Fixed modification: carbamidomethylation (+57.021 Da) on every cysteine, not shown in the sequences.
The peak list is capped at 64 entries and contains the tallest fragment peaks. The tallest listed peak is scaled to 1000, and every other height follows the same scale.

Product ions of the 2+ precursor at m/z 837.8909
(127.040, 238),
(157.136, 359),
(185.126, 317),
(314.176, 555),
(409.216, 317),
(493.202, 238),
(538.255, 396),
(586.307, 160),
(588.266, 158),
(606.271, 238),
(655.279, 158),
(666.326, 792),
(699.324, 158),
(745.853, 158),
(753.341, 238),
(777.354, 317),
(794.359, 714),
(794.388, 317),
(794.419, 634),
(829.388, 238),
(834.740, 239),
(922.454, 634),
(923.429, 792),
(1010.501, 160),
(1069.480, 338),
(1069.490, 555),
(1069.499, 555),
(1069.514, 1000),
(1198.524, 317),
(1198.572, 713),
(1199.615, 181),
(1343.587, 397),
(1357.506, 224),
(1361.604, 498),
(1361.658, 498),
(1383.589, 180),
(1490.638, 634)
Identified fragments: 409.216: y3, 538.255: y4, 666.326: y5, 794.388: y6, 922.454: y7, 1069.514: y8, 1198.572: y9, 1361.604: y10, 1490.638: y11, 185.126: b2, 314.176: b3, 606.271: b5, 753.341: b6, 777.354: y6-NH3, 1343.587: y10-H2O, 588.266: b5-H2O, 157.136: a2, 829.388: parent-NH3^2
Putative peptide: ALEYEFQQQEYAR
Confidence in the match: 99%
Mods: none
Formula: C75H107N19O25
Theoretical neutral mass: 1673.7686 Da
Share of listed intensity explained: 56%
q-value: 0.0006
From protein: Desmoplakin SH3 domain-containing protein (T265_11706, A0A074YY10)
Protein positions: 34-46
Protein's organism: Opisthorchis viverrini
Stretches of unproven order: A1-L2, Y11-R13

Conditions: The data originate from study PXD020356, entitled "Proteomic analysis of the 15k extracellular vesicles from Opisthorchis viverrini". organism=Opisthorchis viverrini. The sample was digested using trypsin. Instrument = TripleTOF 6600.